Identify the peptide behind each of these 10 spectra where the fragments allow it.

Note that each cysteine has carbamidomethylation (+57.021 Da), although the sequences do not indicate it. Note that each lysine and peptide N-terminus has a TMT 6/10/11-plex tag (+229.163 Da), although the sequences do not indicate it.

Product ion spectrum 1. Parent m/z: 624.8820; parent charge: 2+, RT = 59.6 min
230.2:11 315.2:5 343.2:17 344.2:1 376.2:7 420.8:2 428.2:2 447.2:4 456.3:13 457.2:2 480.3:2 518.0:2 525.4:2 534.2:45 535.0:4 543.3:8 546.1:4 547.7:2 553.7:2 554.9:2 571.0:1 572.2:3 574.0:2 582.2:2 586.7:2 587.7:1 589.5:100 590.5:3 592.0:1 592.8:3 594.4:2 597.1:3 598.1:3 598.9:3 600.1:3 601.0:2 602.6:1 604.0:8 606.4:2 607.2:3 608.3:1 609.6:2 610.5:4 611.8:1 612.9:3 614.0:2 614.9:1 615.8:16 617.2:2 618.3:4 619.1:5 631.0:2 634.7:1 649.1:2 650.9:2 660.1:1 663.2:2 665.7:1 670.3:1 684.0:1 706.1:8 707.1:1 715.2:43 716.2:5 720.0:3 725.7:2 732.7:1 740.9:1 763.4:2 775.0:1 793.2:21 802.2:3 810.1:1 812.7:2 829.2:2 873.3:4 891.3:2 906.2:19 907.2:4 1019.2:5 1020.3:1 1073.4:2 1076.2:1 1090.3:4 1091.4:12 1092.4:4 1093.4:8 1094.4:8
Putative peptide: LLSGDSAK (prob. 99%)
Formula: C49[13C]8H99N11[15N]2O17; Bond coverage: 7 of 7
Ions assigned: {"376.2": "y1", "447.2": "y2", "534.2": "y3", "706.1": "y5", "793.2": "y6", "906.2": "y7", "343.2": "b1", "456.3": "b2", "543.3": "b3", "600.1": "b4", "715.2": "b5", "802.2": "b6", "873.3": "b7", "582.2": "b4-18", "315.2": "a1", "572.2": "a4", "615.8": "prec-18^2", "457.2": "b2+i", "535.0": "y3+i", "707.1": "y5+i", "716.2": "b5+i", "907.2": "y7+i"}

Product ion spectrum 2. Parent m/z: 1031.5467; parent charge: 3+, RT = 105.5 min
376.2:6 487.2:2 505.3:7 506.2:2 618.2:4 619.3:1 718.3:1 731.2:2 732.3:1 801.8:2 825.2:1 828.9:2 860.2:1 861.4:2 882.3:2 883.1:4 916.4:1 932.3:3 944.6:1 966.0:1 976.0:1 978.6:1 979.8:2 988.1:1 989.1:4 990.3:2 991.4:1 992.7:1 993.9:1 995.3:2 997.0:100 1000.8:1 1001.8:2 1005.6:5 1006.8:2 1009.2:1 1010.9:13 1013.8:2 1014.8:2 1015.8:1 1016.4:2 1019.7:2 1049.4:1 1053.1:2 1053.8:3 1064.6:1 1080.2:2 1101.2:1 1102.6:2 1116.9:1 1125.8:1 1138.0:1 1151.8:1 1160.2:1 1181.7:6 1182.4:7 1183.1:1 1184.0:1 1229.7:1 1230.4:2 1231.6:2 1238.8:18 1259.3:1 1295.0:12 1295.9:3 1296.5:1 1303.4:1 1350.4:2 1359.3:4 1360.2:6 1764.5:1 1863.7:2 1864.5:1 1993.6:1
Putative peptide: LSNGSIDSTDDTSQIVELQELLEK (prob. 90%)
Formula: C126[13C]8H224N30[15N]2O50; Bond coverage: 6 of 23
Ions assigned: {"376.2": "y1", "505.3": "y2", "618.2": "y3", "731.2": "y4", "882.3": "b15^2", "932.3": "b16^2", "1181.7": "b20^2", "1295.0": "b22^2", "1359.3": "b23^2", "506.2": "y2+i", "619.3": "y3+i", "732.3": "y4+i"}

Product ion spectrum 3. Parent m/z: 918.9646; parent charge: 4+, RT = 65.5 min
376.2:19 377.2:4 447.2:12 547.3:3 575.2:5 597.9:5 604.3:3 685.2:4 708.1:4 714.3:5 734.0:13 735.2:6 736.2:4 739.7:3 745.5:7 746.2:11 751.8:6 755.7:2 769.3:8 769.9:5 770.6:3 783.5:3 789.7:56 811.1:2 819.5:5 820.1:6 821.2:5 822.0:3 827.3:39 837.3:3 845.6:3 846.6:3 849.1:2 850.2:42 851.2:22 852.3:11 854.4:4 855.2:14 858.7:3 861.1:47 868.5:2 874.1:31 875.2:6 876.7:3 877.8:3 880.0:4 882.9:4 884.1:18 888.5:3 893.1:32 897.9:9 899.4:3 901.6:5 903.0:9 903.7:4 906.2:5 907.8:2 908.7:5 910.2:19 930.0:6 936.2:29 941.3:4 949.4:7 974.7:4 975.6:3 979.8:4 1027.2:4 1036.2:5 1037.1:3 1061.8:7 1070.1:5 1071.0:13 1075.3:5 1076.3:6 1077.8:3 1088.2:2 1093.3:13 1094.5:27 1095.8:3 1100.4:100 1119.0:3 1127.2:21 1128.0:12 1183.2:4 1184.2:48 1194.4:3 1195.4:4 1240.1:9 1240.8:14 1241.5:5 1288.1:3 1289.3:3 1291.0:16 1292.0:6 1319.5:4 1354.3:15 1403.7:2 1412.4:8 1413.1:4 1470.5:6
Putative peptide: GTEGHQGPLTCVATNQDGSLILTGSVDCQAK (prob. 99%)
Formula: C147[13C]8H256N42[15N]2O54S2; Bond coverage: 11 of 30
Ions assigned: {"376.2": "y1", "447.2": "y2", "575.2": "y3", "850.2": "y5", "949.4": "y6", "1093.3": "y8", "1194.4": "y9", "734.0": "b12^2", "769.3": "b13^2", "1071.0": "b19^2", "1127.2": "b20^2", "1240.1": "b22^2", "1291.0": "b23^2", "377.2": "y1+i", "851.2": "y5+i"}

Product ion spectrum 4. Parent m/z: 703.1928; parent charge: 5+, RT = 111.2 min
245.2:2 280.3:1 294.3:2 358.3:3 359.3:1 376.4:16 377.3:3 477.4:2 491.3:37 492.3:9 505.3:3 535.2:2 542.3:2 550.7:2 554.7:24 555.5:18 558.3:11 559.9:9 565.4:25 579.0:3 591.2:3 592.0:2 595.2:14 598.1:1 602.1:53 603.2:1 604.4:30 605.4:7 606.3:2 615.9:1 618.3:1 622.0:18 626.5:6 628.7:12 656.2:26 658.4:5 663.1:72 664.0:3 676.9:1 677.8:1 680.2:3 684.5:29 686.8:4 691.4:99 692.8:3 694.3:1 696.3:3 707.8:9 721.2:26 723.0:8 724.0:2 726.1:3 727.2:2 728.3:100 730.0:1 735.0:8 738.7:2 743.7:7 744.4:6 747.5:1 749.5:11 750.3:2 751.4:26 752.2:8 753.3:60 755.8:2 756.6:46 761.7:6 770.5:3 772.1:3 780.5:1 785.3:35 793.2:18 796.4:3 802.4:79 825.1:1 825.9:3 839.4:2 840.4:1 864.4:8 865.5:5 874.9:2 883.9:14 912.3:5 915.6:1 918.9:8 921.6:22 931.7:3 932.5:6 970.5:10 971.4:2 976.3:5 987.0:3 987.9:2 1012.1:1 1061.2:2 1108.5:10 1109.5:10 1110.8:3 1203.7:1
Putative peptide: KPVLTAIEGTAHGEPCHFPFLFLDK (prob. 98%)
Formula: C156[13C]12H258N35[15N]3O41S; Bond coverage: 12 of 24
Ions assigned: {"491.3": "y2", "604.4": "y3", "751.4": "y4", "864.4": "y5", "1108.5": "y7", "554.7": "y7^2", "987.0": "y14^2", "684.5": "b2", "656.2": "b8^2", "770.5": "b11^2", "559.9": "b12^3", "622.0": "b14^3", "707.8": "b16^3", "753.3": "b17^3", "802.4": "b18^3", "358.3": "y1-18", "376.4": "y1 or y4^2", "735.0": "b10^2 or y17^3", "492.3": "y2+i", "605.4": "y3+i", "752.2": "y4+i", "865.5": "y5+i"}

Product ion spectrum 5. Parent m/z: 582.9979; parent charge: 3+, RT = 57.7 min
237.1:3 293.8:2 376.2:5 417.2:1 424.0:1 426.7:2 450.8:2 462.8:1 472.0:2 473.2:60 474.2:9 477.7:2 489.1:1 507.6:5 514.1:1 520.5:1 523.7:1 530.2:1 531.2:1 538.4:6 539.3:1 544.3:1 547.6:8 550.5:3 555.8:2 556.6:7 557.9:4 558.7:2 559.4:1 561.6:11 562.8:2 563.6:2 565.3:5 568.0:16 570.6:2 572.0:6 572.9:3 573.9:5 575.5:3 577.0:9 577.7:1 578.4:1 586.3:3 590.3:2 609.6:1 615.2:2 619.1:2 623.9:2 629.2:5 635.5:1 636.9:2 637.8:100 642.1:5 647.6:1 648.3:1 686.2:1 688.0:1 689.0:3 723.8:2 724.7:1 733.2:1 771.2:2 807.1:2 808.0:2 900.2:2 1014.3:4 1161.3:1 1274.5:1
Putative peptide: VNAQEENFLPK (prob. 99%)
Formula: C73[13C]8H129N17[15N]2O23; Bond coverage: 5 of 10
Ions assigned: {"376.2": "y1", "473.2": "y2", "237.1": "y2^2", "586.3": "y3", "293.8": "y3^2", "450.8": "b6^2", "1014.3": "b7", "507.6": "b7^2", "1274.5": "b9", "637.8": "b9^2", "577.0": "prec-18^3", "474.2": "y2+i"}

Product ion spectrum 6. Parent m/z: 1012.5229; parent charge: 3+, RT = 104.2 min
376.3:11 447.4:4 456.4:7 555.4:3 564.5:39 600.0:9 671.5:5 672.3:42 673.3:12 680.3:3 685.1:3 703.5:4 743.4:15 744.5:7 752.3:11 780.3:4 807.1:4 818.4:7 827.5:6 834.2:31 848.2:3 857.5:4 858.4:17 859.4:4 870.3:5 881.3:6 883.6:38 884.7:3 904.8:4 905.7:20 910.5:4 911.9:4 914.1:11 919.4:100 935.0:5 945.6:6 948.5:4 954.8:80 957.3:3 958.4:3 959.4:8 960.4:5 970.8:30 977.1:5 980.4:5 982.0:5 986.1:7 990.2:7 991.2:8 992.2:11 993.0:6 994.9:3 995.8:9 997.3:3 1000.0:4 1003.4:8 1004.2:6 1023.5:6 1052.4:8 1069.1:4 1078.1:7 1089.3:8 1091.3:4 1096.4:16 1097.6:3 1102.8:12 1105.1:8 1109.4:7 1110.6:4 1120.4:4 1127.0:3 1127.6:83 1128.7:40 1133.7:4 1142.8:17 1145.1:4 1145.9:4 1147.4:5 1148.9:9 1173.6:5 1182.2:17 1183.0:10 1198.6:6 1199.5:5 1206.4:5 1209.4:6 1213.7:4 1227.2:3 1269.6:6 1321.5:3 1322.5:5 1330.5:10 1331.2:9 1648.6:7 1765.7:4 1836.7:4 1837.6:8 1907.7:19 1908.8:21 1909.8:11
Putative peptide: SHIIFPQPNYADTLISQESCEK (prob. 45%); alternatively SHLIFPQPNYADTLISQESCEK (prob. 45%)
Leucine and isoleucine cannot be told apart here.
Ions assigned (best match): {"376.3": "y1", "752.3": "y4", "881.3": "y5", "1096.4": "y7", "1209.4": "y8", "1105.1": "y17^2", "680.3": "b4", "827.5": "b5", "807.1": "b12^2", "857.5": "b13^2", "914.1": "b14^2", "970.8": "b15^2", "1078.1": "b17^2", "1142.8": "b18^2", "1330.5": "b21^2", "992.2": "y15^2 or y6-17", "1097.6": "y7+i"}

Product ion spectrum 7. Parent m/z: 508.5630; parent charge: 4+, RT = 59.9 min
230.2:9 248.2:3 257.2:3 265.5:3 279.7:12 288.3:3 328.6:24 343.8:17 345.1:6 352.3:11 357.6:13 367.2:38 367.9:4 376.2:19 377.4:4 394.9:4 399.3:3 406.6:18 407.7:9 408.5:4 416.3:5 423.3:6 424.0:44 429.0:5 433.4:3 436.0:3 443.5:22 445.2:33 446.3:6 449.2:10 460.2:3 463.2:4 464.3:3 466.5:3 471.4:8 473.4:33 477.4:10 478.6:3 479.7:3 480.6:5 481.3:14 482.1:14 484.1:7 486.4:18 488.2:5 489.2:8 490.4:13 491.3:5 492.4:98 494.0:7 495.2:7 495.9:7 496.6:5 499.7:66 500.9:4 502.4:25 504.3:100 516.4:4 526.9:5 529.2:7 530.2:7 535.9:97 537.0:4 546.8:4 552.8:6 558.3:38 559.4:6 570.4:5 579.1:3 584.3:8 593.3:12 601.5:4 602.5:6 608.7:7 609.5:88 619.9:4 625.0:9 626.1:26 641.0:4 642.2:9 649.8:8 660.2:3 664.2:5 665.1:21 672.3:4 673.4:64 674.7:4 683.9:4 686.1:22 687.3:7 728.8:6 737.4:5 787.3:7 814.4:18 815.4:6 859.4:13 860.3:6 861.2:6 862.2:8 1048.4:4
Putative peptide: SQLQQFSHIKK (prob. 99%)
Formula: C84[13C]12H158N21[15N]3O23; Bond coverage: 9 of 10
Ions assigned: {"376.2": "y1", "367.2": "y2^2", "424.0": "y3^2", "492.4": "y4^2", "535.9": "y5^2", "357.6": "y5^3", "609.5": "y6^2", "406.6": "y6^3", "673.4": "y7^2", "449.2": "y7^3", "737.4": "y8^2", "445.2": "b2", "558.3": "b3", "279.7": "b3^2", "343.8": "b4^2", "814.4": "b5", "481.3": "b6^2", "593.3": "b8^2", "584.3": "b8-18^2", "504.3": "prec-18^4", "377.4": "y1+i", "446.3": "b2+i", "559.4": "b3+i", "815.4": "b5+i"}

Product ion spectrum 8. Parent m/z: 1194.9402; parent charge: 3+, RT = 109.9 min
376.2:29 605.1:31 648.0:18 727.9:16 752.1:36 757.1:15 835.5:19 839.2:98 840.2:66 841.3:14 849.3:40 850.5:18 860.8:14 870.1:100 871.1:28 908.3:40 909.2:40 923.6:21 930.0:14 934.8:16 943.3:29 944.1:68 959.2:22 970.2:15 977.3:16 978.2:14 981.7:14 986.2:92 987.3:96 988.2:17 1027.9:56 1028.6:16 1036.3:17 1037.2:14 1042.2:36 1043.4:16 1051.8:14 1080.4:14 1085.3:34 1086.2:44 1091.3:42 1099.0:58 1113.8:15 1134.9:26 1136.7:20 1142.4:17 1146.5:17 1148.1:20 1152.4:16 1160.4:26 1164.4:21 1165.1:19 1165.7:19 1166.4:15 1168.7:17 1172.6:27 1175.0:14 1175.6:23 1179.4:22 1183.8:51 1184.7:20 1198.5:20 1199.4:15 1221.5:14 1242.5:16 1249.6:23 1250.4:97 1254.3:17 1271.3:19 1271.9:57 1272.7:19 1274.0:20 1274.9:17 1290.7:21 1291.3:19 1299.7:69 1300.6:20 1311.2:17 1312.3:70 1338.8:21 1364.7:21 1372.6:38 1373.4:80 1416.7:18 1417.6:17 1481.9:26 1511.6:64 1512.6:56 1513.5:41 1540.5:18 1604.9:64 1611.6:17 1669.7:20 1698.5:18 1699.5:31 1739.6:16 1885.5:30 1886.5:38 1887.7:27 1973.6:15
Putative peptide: M(+15.99)AAEFIQQFNNQAFSVGQQLVFSFNDK (prob. 99%)
Formula: C157[13C]8H246N38[15N]2O47S; Bond coverage: 17 of 26
Ions assigned: {"376.2": "y1", "605.1": "y3", "752.1": "y4", "839.2": "y5", "986.2": "y6", "1085.3": "y7", "1198.5": "y8", "727.9": "y10^2", "1511.6": "y11", "849.3": "y13^2", "1136.7": "y18^2", "1274.0": "y20^2", "648.0": "b4", "908.3": "b6", "1164.4": "b8", "870.1": "b13^2", "943.3": "b14^2", "987.3": "b15^2", "1249.6": "b20^2", "1372.6": "b22^2", "1146.5": "b8-18", "860.8": "b13-18^2", "1036.3": "b7 or b16^2", "840.2": "y5+i", "1199.4": "y8+i", "1512.6": "y11+i"}

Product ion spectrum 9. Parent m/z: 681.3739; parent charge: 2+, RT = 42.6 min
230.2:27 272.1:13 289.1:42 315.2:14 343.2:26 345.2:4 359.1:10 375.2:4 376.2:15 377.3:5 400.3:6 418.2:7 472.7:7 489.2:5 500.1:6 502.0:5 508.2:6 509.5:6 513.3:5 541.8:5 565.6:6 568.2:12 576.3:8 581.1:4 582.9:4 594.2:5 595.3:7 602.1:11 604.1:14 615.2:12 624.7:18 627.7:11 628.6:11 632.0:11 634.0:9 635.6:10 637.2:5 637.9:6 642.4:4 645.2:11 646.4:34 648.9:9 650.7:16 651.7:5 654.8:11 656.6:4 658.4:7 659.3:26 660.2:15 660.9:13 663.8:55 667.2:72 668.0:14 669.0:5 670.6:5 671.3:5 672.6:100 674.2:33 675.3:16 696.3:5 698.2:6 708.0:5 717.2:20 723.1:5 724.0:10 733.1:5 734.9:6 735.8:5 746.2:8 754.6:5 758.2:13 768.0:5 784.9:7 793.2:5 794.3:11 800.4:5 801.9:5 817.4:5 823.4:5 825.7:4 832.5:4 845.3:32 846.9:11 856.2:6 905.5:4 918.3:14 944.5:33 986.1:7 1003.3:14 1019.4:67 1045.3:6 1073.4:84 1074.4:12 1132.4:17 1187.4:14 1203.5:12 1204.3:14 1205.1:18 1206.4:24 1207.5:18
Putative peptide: ITCIQVENR (prob. 99%)
Formula: C54[13C]4H101N16[15N]O18S; Bond coverage: 7 of 8
Ions assigned: {"289.1": "y2", "418.2": "y3", "645.2": "y5", "918.3": "y7", "1019.4": "y8", "343.2": "b1", "604.1": "b3", "717.2": "b4", "845.3": "b5", "944.5": "b6", "1073.4": "b7", "272.1": "y2-17", "315.2": "a1", "576.3": "a3", "817.4": "a5", "672.6": "prec-18^2", "1074.4": "b7+i"}

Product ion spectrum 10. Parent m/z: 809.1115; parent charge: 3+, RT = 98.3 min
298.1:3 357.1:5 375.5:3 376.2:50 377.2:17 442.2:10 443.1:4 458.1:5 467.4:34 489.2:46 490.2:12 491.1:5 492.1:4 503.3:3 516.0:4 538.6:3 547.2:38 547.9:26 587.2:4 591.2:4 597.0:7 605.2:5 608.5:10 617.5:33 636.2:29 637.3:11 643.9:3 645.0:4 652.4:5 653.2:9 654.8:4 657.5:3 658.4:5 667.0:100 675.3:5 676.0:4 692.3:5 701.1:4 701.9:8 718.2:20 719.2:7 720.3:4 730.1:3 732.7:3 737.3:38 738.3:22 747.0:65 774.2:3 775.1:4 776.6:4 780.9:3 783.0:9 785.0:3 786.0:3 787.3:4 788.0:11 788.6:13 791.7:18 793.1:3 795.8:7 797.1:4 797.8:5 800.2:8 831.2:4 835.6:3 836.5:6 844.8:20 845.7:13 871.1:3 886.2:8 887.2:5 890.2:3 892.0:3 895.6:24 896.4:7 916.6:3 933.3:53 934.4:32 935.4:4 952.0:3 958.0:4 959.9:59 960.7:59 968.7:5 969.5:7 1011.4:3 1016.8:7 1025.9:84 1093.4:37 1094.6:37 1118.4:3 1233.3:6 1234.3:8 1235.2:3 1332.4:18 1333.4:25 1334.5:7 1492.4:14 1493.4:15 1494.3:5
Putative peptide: IVYIGDGGNDVCPVTFLK (prob. 99%)
Formula: C105[13C]8H179N23[15N]2O31S; Bond coverage: 12 of 17
Ions assigned: {"376.2": "y1", "489.2": "y2", "636.2": "y3", "737.3": "y4", "933.3": "y6", "467.4": "y6^2", "1093.4": "y7", "547.2": "y7^2", "442.2": "b2", "605.2": "b3", "718.2": "b4", "890.2": "b6", "1118.4": "b9", "1233.3": "b10", "617.5": "b10^2", "1332.4": "b11", "667.0": "b11^2", "1492.4": "b12", "747.0": "b12^2", "844.8": "b14^2", "895.6": "b15^2", "1025.9": "b17^2", "587.2": "b3-18", "886.2": "b15-18^2", "959.9": "b16-18^2", "608.5": "b10-18^2 or b10-17^2", "377.2": "y1+i", "443.1": "b2+i", "490.2": "y2+i", "637.3": "y3+i", "738.3": "y4+i", "934.4": "y6+i", "1493.4": "b12+i"}

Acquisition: Material from Mus musculus was analysed. The digestion used trypsin. The method of fragmentation was CID. MS2 resolution: low (0.5 m/z tolerance).